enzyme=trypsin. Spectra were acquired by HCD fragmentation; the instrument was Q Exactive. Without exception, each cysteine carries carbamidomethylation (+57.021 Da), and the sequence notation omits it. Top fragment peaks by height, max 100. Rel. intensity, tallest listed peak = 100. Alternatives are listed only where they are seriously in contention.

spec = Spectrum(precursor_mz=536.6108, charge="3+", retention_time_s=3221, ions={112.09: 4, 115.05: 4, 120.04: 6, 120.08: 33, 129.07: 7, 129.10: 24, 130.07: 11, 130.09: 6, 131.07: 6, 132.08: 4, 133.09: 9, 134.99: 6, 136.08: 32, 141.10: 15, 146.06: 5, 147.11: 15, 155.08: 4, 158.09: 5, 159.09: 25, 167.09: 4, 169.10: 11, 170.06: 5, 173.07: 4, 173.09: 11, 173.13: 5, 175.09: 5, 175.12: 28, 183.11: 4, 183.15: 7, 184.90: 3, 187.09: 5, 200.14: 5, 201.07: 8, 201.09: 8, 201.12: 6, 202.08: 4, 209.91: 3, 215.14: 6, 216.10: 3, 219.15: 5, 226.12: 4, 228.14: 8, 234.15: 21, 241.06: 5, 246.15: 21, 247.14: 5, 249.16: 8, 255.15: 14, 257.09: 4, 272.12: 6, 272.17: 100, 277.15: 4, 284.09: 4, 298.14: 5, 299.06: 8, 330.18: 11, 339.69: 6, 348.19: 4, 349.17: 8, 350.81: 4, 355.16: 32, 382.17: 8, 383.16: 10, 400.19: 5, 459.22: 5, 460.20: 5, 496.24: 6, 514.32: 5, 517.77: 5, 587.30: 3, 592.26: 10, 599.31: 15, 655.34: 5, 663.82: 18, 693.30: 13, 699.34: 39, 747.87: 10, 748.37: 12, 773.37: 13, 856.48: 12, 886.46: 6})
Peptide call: IPAEYAGLDRFEAR (high, 99%)
Modifications: none
Molecular formula: C72H110N20O22
Annotation: 112.09: immonium R-NH3, 120.08: immonium F, 136.08: immonium Y, 158.09: y1-NH3, 175.12: y1, 183.15: a2, 246.15: y2, 298.14: internal-PAE, 339.69: y5^2+, 517.77: y9^2+, 599.31: y10^2+, 663.82: y11^2+, 699.34: y12^2+, 747.87: y13^2+, 748.37: y13^2+ 13C